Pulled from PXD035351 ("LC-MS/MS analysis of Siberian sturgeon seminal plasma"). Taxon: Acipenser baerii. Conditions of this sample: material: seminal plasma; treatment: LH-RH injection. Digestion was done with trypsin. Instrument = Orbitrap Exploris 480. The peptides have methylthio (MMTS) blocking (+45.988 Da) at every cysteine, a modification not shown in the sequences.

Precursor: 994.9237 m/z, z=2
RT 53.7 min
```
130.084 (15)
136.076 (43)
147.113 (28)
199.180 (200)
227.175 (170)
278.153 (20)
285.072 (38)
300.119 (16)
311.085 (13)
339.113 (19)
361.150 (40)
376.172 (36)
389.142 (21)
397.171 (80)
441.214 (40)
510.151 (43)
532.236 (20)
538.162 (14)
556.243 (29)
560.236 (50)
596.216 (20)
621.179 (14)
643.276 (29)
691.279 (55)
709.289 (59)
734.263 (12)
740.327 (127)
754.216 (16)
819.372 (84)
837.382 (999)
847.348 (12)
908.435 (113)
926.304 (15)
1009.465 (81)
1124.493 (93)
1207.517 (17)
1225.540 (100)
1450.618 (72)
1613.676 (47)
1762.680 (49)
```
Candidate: LLCYN[-17.0265]GATDTAPPSDYMK (0.70); or another sequence or form (0.30)
Assigned peaks: 147.113 = y1+; 278.153 = y2+; 441.214 = y3+; 556.243 = y4+; 643.276 = y5+; 740.327 = y6+; 837.382 = y7+; 1009.465 = y9+; 1124.493 = y10+; 1225.540 = y11+; 1450.618 = y14+; 1613.676 = y15+; 1762.680 = y16+; 227.175 = b2+; 376.172 = b3+; 130.084 = y1-NH3+; 819.372 = y7-H2O+; 847.348 = b8-H2O+; 199.180 = a2+; 300.119 = internal-PSD; 389.142 = internal-YN[-17.0265]GA; 397.171 = internal-PPSD; 560.236 = internal-PPSDY; 691.279 = internal-PPSDYM; 136.076 = immonium Y